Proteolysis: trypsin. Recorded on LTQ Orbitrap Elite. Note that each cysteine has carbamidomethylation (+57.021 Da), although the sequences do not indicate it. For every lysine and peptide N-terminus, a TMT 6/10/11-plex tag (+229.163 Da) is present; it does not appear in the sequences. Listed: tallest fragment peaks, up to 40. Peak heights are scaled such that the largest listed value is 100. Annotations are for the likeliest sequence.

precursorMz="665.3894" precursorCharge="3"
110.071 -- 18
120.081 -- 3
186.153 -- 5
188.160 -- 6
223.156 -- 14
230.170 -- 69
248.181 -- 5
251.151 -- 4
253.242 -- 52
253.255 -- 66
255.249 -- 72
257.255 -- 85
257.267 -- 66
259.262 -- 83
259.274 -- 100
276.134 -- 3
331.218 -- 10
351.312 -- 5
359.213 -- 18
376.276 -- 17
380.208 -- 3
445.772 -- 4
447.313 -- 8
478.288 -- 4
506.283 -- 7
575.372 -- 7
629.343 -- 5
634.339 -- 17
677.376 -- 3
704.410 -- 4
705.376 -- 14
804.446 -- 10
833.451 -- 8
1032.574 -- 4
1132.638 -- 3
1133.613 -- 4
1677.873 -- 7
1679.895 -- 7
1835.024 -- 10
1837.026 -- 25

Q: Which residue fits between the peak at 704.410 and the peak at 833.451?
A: The step is 129.041; glutamate (E) has residue mass 129.043 and matches it.

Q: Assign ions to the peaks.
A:
376.276 y1 +K
447.313 y2 +A
575.372 y3 +Q
704.410 y4 +E
833.451 y5 +E
359.213 b1 +E
506.283 b2 +F
634.339 b3 +Q
705.376 b4 +A
804.446 b5 +V
331.218 a1
478.288 a2
120.081 immonium F
230.170 cleaved tag

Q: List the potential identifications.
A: EFQAVKEEQAK (99%)

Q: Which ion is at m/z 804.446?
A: The peak at m/z 804.446 comes from b5, that is, the first 5 residues (EFQAV), charge 1+.

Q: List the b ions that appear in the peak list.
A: b1, b2, b3, b4 and b5.

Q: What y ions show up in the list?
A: y1, y2, y3, y4 and y5.